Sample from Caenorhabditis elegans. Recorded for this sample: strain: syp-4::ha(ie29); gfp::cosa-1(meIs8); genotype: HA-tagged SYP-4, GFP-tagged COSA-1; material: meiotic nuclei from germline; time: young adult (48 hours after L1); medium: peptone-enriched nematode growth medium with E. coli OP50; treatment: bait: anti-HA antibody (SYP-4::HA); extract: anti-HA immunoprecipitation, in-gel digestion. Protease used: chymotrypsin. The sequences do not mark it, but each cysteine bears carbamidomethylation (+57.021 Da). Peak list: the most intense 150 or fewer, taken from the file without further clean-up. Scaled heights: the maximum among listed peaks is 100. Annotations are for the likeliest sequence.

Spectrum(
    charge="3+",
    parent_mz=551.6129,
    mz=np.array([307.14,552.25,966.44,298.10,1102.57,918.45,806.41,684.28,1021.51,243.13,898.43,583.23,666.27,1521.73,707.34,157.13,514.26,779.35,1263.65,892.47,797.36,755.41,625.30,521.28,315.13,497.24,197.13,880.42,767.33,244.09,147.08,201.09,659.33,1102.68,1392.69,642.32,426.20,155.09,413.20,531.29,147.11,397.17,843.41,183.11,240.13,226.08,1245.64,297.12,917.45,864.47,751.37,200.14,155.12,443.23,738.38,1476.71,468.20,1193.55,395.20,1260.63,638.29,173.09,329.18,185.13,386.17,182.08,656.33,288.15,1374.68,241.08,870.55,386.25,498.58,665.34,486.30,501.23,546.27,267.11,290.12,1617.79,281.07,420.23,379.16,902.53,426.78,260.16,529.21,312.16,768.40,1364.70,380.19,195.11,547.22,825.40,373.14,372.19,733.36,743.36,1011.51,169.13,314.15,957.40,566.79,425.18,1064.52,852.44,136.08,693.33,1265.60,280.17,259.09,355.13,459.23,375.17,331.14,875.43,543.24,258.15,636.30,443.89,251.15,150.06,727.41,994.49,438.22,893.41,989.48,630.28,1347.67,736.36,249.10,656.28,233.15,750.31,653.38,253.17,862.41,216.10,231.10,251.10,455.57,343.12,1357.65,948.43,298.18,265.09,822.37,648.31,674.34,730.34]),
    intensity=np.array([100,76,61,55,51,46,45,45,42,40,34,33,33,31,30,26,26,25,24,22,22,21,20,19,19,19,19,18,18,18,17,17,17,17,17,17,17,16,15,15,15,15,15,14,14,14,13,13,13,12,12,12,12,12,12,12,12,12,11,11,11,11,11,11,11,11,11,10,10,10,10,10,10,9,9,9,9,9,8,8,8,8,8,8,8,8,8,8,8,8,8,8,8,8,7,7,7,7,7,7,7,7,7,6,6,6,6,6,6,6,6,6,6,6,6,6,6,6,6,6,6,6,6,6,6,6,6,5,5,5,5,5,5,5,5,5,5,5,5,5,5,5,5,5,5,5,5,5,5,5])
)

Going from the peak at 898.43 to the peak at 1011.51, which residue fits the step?
For a gap of 113.08, the match is leucine or isoleucine (L/I), with residue mass 113.08.

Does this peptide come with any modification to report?
No modification to report.

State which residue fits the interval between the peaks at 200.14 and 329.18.
The residue matching the gap of 129.04 is glutamate (E), residue mass 129.04.

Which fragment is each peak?
y7 at 898.43 | y8 +L at 1011.51 | b2 +KA at 200.14 | b3 +E at 329.18 | b4 +N at 443.23 | b5 +A at 514.26 | b6 +Q at 642.32 | b7 +L at 755.41 | b8 +H at 892.47 | b9 +E at 1021.51 | b11 +KN at 1263.65 | b12 +E at 1392.69 | b13 +E at 1521.73 | y2-H2O at 243.13 | y6-H2O at 743.36 | y7-H2O at 880.42 | y8-NH3 at 994.49 | b2-NH3 at 183.11 | b3-NH3 at 312.16 | b4-NH3 at 426.20 | b5-NH3 at 497.24 | b6-NH3 at 625.30 | b7-NH3 at 738.38 | b8-NH3 at 875.43 | b8-NH3^2+ at 438.22 | b10-NH3^2+ at 566.79 | b11-H2O at 1245.64 | b12-H2O at 1374.68 | a7 at 727.41 | a8 at 864.47 | a12 at 1364.70 | AEN-H2O internal at 297.12 | NAQ internal at 314.15 | AEN internal at 315.13 | NEE-H2O internal at 355.13 | EKN internal at 372.19 | NEE internal at 373.14 | LHE internal at 380.19 | AENA internal at 386.17 | HEK internal at 395.20 | EKNE internal at 501.23

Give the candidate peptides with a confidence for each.
KAENAQLHEKNEEL (confidence 0.99)

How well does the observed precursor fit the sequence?
Taking 551.6128 as the calculated m/z, the error equals +0.2 ppm.